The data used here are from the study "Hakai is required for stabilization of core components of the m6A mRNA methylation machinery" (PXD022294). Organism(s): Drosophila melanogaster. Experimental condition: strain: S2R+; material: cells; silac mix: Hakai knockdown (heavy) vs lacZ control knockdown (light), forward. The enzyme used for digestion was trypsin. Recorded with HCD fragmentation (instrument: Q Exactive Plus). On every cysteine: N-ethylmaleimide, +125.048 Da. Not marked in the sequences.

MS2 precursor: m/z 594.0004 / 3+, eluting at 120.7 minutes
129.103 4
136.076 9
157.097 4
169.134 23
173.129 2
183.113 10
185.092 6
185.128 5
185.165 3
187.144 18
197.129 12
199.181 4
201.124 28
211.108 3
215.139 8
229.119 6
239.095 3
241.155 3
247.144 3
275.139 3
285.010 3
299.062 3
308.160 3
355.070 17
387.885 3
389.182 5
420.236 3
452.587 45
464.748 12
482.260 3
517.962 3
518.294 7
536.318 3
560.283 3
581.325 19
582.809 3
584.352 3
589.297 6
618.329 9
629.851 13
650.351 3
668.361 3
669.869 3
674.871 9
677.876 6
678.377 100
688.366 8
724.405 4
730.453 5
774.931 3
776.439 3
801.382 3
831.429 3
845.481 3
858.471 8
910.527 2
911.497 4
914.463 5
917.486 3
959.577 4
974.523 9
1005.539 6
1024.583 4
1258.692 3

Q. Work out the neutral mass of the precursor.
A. First m/z − 1.00728, then × 3: 1778.979 Da.

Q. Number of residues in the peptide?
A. The peptide has 15 residues.

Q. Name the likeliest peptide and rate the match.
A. EVPVPPHIDIFHLTR[+10.0083]
Certainty: confident, 99%

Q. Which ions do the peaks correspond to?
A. y1 185.128; a2 201.124; b2-H2O 211.108; b2 229.119; b3-H2O 308.160; y13^3+ 517.962; y4 536.318; int PPHID 560.283; y9^2+ 581.325; y10^2+ 629.851; y11-NH3^2+ 669.869; y11^2+ 678.377; y13^2+ 776.439; y7 911.497; y8 1024.583; y10 1258.692